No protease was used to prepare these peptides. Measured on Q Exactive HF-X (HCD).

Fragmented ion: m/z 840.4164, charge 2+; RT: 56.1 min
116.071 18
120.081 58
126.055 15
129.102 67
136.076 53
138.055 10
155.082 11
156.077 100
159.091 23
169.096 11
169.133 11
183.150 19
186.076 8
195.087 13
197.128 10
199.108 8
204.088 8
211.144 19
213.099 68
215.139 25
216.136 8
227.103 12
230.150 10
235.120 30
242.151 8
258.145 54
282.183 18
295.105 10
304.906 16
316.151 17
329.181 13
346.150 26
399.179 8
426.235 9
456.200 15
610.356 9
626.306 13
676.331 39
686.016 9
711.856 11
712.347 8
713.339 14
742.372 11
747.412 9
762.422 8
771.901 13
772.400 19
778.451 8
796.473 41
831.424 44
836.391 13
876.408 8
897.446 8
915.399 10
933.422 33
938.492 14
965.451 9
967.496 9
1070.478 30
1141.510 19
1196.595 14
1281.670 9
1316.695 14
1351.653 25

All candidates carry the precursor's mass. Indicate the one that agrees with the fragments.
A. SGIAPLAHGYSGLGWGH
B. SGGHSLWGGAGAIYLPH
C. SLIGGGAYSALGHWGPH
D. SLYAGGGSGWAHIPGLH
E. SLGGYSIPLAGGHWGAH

A
Number of matched b and y ions: 20 for A, 1 for B, 1 for C, 1 for D and 3 for E.

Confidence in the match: confident
Peak labels: 156.077 y1 | 213.099 y2 | 399.179 y3 | 456.200 y4 | 626.306 y6 | 713.339 y7 | 876.408 y8 | 933.422 y9 | 1070.478 y10 | 1141.510 y11 | 1351.653 y13 | 676.331 y13 2+ | 711.856 y14 2+ | 258.145 b3 | 329.181 b4 | 426.235 b5 | 610.356 b7 | 747.412 b8 | 967.496 b10 | 1281.670 b14 | 195.087 y2-H2O | 915.399 y9-H2O | 230.150 a3 | 831.424 precursor-H2O 2+ | 169.096 AP internal | 183.150 PL-CO internal | 211.144 PL internal | 242.151 GIA internal | 282.183 IAP internal | 136.076 immonium Y | 159.091 immonium W